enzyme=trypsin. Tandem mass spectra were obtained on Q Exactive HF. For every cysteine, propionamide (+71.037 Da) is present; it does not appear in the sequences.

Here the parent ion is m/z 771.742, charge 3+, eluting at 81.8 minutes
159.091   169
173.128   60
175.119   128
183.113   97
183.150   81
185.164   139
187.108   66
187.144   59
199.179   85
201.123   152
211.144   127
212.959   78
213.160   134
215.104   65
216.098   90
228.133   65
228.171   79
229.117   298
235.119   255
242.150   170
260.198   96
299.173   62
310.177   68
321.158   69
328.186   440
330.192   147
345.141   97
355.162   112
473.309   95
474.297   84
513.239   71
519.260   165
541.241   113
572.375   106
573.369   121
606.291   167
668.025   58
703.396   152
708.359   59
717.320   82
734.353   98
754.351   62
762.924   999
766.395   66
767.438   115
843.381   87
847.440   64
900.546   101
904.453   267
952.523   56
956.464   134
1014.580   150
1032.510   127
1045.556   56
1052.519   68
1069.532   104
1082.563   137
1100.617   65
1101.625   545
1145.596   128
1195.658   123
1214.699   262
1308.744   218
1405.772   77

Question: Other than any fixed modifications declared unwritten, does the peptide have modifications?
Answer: None.

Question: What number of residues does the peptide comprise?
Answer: Peptide length = 22 residues.

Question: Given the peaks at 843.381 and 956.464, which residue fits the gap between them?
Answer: The separation is 113.083, consistent with leucine or isoleucine (L/I) at residue mass 113.084.

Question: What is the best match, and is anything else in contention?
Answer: TNELGDGGVLLVLQGLQSPTCK
Estimated confidence: 0.99

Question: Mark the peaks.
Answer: 321.158 is y2, 519.260 is y4, 606.291 is y5, 734.353 is y6, 847.440 is y7, 904.453 is y8, 1032.510 is y9, 1145.596 is y10, 216.098 is b2, 345.141 is b3, 843.381 is b9, 956.464 is b10, 717.320 is y6-NH3, 1052.519 is b11-NH3

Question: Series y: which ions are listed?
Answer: y2, y4, y5, y6, y7, y8, y9 and y10.

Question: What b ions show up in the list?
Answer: b2, b3, b9 and b10.

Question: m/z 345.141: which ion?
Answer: Assignment for m/z 345.141: b3, i.e. the first 3 residues (TNE), charge 1+.